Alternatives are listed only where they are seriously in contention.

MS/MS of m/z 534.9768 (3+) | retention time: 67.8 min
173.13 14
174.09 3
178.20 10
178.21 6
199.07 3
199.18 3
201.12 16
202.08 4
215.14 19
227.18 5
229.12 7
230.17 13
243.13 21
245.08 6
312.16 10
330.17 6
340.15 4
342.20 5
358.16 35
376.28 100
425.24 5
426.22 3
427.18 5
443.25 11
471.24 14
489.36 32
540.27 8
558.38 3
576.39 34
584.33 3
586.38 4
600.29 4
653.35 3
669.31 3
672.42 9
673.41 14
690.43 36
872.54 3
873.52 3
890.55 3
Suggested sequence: LEDILESINSIK[TMT6plex] [high]
Mods: a TMT 6/10/11-plex tag on K12; Formula: C68[13C]4H124N15[15N]O24; Calculated monoisotopic mass: 1601.9079 Da; Mass error: +0.4 ppm; Explained intensity: 87%; Bond coverage: 9 of 11; Measured neutral mass: 1601.909 Da
Fragment assignments: 376.28 y1; 489.36 y2; 576.39 y3; 690.43 y4; 890.55 y6; 243.13 b2; 358.16 b3; 471.24 b4; 584.33 b5; 558.38 y3-H2O; 672.42 y4-H2O; 673.41 y4-NH3; 872.54 y6-H2O; 873.52 y6-NH3; 340.15 b3-H2O; 215.14 a2; 330.17 a3; 443.25 a4; 173.13 int(SI-CO); 174.09 int(NS-CO); 199.18 int(IL-CO); 201.12 int(SI); 202.08 int(NS); 227.18 int(IL); 229.12 int(DI); 245.08 int(ED); 342.20 int(DIL); 230.17 cleaved tag

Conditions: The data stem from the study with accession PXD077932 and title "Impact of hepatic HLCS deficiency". The sample is from Mus musculus. Experimental condition: run type: fraction series; material: liver; genotype: Hlcs floxed; time: 24 h fasted; tmt mix: eGFP-injected control and iCre-injected Hlcs liver knockout; fraction: 3. Proteolysis: trypsin. Fragmentation by HCD; spectra measured on Orbitrap Fusion Lumos.